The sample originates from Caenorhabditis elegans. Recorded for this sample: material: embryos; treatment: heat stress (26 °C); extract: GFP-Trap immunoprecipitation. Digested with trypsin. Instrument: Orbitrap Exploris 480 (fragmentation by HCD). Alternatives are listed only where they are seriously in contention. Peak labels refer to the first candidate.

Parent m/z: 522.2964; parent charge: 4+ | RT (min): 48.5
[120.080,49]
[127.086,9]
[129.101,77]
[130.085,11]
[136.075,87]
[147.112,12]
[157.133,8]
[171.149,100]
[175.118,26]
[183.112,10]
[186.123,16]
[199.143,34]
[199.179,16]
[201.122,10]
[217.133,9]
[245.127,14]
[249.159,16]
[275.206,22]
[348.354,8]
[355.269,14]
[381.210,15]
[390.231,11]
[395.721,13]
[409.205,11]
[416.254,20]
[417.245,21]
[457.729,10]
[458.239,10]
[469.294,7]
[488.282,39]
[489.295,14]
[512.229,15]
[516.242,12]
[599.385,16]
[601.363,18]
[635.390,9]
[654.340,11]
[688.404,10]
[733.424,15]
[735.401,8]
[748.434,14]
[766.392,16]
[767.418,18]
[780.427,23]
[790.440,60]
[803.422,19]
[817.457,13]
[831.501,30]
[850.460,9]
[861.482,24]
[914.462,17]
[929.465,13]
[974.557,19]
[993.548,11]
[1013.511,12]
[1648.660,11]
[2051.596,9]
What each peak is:
147.112,y1
275.206,y2
390.231,y3
489.295,y4
733.424,y6
790.440,y7
395.721,y7²⁺
861.482,y8
974.557,y9
780.427,y14²⁺
199.143,b2
129.101,y1-H2O
130.085,y1-NH3
381.210,b4-H2O
171.149,a2
120.080,Imm-F
Peptide: VVAEKPDILM(ox)LAGPFVDKK (99%)
Modified residues: oxidation on M10; Molecular formula: C96H160N22O27S; Calculated mass: 2085.1544 Da; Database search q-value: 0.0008; Neutral mass: 2085.156 Da; Stretches of unproven order: A3-K5, P6-M10, P14-F15